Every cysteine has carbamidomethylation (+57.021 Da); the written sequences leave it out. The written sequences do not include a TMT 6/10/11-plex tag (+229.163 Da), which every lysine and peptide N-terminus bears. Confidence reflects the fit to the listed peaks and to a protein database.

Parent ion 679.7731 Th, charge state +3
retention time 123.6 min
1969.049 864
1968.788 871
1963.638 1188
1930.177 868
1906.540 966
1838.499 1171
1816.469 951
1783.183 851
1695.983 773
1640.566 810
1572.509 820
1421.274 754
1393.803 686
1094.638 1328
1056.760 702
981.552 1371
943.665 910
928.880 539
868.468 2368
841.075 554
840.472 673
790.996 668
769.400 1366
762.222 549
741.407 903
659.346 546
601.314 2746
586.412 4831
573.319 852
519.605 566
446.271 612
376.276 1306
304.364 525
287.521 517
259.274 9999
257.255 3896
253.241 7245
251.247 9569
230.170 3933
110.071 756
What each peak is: 230.170 (cleaved tag), 376.276 (y1), 573.319 (a4), 586.412 (y3), 601.314 (b4), 741.407 (a6), 769.400 (b6), 840.472 (a7), 868.468 (b7), 943.665 (y4), 981.552 (b8), 1056.760 (y5), 1094.638 (b9)
Rank 1: GEGQPAVLLKPLK [confident, 99%]
PTMs: only the fixed ones; Molecular formula: C86[13C]12H168N19[15N]3O23; Calculated monoisotopic mass: 2036.2966 Da; Explained intensity: 33%; Backbone bonds with an ion: 7 of 12; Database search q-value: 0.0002; Precursor neutral mass: 2036.297 Da

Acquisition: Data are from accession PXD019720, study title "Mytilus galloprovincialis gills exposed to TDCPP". The biological source of the sample is Mytilus galloprovincialis. The sample: run type: fraction series; material: gills; mixed conditions: control, solvent control (acetone) and TDCPP 10 µg/L at 7 and 28 days; extract: high pH reversed-phase peptide fraction; fraction: fraction 7. Proteins were cut into peptides with trypsin. The instrument in this experiment was LTQ Orbitrap Elite.